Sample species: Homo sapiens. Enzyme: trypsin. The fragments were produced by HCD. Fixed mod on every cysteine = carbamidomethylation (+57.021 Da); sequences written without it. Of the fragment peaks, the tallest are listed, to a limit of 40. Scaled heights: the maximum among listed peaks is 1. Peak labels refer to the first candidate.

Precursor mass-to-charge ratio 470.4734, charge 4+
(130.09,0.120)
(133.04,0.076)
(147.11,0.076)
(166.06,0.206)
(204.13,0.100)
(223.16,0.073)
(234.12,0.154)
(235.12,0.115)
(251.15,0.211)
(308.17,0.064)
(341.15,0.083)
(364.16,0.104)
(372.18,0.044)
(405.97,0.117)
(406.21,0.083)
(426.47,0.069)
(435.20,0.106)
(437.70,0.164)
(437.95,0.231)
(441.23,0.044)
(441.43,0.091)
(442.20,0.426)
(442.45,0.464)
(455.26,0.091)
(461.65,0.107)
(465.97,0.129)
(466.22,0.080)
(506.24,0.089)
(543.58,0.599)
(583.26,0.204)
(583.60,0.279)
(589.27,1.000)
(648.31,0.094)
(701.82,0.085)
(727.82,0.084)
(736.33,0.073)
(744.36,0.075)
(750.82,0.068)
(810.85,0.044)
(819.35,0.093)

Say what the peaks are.
y1 = 147.11; y2 = 204.13; y3 = 364.16; y4 = 435.20; y5 = 506.24; y13³⁺ = 543.58; y14³⁺ = 589.27; y14⁴⁺ = 442.20; b2 = 251.15; y1-NH3 = 130.09; a2 = 223.16; p-H2O⁴⁺ = 465.97; immonium C(cam) = 133.04; y14⁴⁺ 13C = 442.45; p-H2O⁴⁺ 13C = 466.22

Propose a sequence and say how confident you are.
IHTQERRYECAACGK
How sure: secure